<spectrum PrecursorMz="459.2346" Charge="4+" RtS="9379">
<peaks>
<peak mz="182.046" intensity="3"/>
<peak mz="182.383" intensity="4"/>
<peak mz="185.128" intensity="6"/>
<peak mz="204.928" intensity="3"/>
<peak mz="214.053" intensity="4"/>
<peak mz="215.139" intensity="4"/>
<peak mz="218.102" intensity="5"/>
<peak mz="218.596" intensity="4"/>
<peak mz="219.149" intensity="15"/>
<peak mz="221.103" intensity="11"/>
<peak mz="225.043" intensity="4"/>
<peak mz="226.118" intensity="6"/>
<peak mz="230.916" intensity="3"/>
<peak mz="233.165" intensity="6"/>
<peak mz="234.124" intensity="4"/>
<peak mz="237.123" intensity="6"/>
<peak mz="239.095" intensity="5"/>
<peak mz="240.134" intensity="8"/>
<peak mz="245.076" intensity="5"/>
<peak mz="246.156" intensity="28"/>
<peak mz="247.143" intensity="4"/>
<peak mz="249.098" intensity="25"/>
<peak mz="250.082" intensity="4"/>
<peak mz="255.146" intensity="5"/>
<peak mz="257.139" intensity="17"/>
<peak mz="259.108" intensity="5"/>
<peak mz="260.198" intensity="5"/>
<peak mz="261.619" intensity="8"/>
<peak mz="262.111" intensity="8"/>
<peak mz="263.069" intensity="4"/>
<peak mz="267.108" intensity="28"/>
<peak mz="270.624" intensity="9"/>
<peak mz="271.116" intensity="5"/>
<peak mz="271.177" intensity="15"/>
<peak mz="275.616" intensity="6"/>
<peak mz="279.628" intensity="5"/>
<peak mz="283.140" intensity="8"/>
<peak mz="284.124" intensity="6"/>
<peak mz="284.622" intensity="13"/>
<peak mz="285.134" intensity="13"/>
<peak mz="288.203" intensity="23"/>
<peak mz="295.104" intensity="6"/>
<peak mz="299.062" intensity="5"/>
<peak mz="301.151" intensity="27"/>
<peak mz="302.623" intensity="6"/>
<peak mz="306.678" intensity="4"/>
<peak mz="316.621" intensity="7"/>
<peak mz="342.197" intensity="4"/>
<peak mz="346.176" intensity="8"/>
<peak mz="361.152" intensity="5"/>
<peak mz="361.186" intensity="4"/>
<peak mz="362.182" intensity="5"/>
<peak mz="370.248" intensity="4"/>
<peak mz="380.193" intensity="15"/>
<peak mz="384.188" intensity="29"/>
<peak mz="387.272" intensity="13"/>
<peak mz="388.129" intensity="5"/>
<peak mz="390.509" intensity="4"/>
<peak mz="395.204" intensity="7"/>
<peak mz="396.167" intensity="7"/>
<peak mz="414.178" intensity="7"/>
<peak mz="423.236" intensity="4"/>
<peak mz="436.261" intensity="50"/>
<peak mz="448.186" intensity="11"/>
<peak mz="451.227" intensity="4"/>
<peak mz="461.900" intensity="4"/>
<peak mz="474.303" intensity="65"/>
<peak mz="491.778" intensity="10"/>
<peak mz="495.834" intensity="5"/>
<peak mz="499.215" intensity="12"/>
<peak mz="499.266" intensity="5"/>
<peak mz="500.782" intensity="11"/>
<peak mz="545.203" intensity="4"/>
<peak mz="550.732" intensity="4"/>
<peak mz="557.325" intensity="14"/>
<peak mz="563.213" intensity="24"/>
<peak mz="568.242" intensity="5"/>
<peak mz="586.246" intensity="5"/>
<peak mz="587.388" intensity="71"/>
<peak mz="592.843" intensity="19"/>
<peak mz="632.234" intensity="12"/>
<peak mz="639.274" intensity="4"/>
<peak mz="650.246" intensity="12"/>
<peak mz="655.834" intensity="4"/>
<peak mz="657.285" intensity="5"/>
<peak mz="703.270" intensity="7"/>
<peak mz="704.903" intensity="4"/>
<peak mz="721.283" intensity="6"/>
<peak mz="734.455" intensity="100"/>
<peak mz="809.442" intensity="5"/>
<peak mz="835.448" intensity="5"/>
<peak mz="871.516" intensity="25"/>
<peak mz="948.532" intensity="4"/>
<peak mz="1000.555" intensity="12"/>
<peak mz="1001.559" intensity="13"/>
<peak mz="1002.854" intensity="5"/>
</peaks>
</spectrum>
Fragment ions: 288.203 [y2 +LR], 387.272 [y3 +V], 474.303 [y4 +S], 587.388 [y5 +I], 734.455 [y6 +F], 871.516 [y7 +H], 436.261 [y7++], 1000.555 [y8 +E], 500.782 [y8++], 557.325 [y9++ +L], 592.843 [y10++ +A], 301.151 [b3 +KGD], 448.186 [b4 +M[Oxidation]], 563.213 [b5 +D], 650.246 [b6 +S], 721.283 [b7 +A], 550.732 [b10++ +LEH], 271.177 [y2-NH3], 370.248 [y3-NH3], 491.778 [y8-H2O++], 283.140 [b3-H2O], 284.124 [b3-NH3], 384.188 [b4-CH4SO], 499.215 [b5-CH4SO], 545.203 [b5-H2O], 586.246 [b6-CH4SO], 632.234 [b6-H2O], 316.621 [b6-H2O++], 657.285 [b7-CH4SO], 703.270 [b7-H2O], 185.128 [AL internal], 249.098 [EH-H2O internal], 257.139 [HF-CO internal], 263.069 [DM[Oxidation] internal], 267.108 [EH internal], 285.134 [HF internal], 362.182 [LEH-H2O internal], 380.193 [LEH internal], 396.167 [EHF-H2O internal], 414.178 [EHF internal], 451.227 [ALEH internal], 1001.559 [y8 isotope]
Suggested sequence: KGDM[Oxidation]DSALEHFISVLR, secure
Mods: oxidation on M4
Molecular formula: C79H128N22O26S
Monoisotopic mass: 1832.9091 Da
Intensity explained: 70%
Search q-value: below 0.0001
Observed mass: 1832.909 Da
Order not shown by the fragments: K1-D3, L15-R16

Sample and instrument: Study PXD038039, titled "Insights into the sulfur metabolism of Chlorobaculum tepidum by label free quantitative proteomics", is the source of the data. Species sampled: Chlorobaculum tepidum TLS. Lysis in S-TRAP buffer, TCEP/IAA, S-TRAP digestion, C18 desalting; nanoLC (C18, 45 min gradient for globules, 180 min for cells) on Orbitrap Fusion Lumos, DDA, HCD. Sample details: material: whole cell lysate; time: 20 hours post incubation. Protease: trypsin. The spectra were recorded with HCD fragmentation.